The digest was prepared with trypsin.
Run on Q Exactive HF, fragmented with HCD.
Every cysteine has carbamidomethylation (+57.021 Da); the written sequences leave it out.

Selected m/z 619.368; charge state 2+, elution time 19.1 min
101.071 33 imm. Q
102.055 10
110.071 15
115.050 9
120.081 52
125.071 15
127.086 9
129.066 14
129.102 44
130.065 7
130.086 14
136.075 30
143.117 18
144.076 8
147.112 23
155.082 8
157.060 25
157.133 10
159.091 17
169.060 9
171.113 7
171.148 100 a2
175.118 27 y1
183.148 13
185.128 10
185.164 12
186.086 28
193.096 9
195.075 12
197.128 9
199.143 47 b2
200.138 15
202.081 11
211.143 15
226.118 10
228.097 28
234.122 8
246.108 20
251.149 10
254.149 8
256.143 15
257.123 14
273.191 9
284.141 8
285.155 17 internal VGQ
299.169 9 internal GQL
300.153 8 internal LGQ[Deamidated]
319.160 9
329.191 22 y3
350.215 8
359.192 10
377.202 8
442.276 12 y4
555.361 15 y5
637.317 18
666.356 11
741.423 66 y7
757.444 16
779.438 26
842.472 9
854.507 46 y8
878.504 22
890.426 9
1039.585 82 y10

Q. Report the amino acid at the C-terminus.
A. Arginine, symbol R.

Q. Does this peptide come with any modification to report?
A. Yes, the peptide has deamidation on Q7.

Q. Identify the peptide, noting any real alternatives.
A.
- VVGQLGQ[Deamidated]ILGPR, confident, 98%

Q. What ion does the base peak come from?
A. The ion observed at m/z 171.148 is a2. It represents the first 2 residues (VV), charge 1+, minus CO.

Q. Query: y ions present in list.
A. y1, y3, y4, y5, y7, y8 and y10.

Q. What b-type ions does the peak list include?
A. b2.

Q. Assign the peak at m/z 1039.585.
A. For m/z 1039.585, the assignment is y10: the last 10 residues (GQLGQILGPR), charge 1+.